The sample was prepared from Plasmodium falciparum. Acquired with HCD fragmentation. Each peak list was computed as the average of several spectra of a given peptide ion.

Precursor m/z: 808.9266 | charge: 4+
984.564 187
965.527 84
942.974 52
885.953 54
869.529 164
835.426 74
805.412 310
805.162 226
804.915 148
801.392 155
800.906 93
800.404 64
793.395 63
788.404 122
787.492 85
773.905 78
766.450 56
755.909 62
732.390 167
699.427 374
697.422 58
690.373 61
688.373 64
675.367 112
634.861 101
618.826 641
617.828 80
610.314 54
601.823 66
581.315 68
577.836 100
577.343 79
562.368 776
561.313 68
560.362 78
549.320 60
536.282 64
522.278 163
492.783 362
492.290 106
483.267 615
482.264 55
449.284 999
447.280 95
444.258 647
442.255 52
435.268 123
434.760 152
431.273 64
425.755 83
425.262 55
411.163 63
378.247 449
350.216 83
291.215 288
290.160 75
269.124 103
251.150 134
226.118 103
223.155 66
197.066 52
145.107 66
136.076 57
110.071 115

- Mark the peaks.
  y1 +K[+144.1021]	291.215
y2 +S	378.247
y3 +A	449.284
y4 +L	562.368
y5 +H	699.427
y5²⁺	350.216
y7 +GL	869.529
y7²⁺	435.268
y8²⁺ +N	492.290
y10²⁺ +GL	577.343
y14²⁺	835.426
y15²⁺ +T	885.953
y16²⁺ +N	942.974
b3 +[+144.1021]-ALD	444.258
b4 +H	581.315
b6²⁺ +LR	425.755
y3-H2O	431.273
b13-NH3²⁺	773.905
HL-CO internal	223.155
HL internal	251.150
DHLR internal	522.278
immonium H	110.071
tag ion	145.107
y10²⁺ isotope	577.836

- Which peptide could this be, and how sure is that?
  #1 [+144.1021]-ALDHLRNGVDINTC[+57.0215]NQNGLNGLHLASK[+144.1021], probability 99%